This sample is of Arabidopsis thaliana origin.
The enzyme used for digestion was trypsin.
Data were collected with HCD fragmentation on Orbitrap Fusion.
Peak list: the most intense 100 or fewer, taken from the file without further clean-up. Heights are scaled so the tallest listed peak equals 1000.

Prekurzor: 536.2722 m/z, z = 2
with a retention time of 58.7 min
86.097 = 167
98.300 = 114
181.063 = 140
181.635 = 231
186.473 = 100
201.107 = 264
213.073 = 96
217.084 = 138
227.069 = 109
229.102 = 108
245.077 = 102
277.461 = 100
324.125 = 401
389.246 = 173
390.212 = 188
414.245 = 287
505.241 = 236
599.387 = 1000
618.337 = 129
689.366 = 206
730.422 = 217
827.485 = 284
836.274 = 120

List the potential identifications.
EDPMPILEK, 0.99

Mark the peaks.
- y5, 599.387
- b3-H2O, 324.125
- y7^2, 414.245
- y7, 827.485
- internal-PM-CO, 201.107
- y6, 730.422
- y3, 389.246
- immonium L/I, 86.097
- a2, 217.084
- b2-H2O, 227.069
- internal-PM, 229.102
- b2, 245.077

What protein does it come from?
Probable disease resistance protein RDL5 (RDL5, P0DI16), residues 783 to 791 (shared; other genes: 133).

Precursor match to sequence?
The m/z calculates to 536.2732, so the error is -1.8 ppm.

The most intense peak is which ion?
The ion at m/z 599.387 is y5, corresponding to the last 5 residues (PILEK), charge 1+.

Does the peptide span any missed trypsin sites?
None present.